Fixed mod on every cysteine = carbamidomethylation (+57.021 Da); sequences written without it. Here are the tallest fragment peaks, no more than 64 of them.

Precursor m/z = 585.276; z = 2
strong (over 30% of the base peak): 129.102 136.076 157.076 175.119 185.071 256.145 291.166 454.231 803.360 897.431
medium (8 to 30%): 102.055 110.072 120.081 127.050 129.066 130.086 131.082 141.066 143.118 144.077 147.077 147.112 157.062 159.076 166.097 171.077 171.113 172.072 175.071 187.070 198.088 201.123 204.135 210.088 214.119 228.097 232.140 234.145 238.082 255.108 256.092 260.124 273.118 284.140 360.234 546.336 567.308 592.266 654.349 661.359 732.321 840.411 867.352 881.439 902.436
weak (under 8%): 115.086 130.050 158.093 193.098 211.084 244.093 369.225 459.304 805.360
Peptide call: NGTGGESIYGSK [very high, 99%]
Matched intensity: 34%
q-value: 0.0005
Peptide ends: one end was not made by the enzyme
Order taken from the database: N1-G2, G5-E6
Peak assignments:
* 147.112 = y1
* 234.145 = y2
* 291.166 = y3
* 454.231 = y4
* 567.308 = y5
* 654.349 = y6
* 840.411 = y8
* 897.431 = y9
* 172.072 = b2
* 273.118 = b3
* 129.102 = y1-H2O
* 130.086 = y1-NH3
* 255.108 = b3-H2O
* 256.092 = b3-NH3
* 144.077 = a2
* 244.093 = internal GGE
* 102.055 = immonium E
* 136.076 = immonium Y

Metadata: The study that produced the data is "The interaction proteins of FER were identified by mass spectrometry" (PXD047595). The specimen is from Arabidopsis thaliana. Proteolytic enzyme: trypsin. Instrument: Q Exactive Plus; fragmentation: HCD.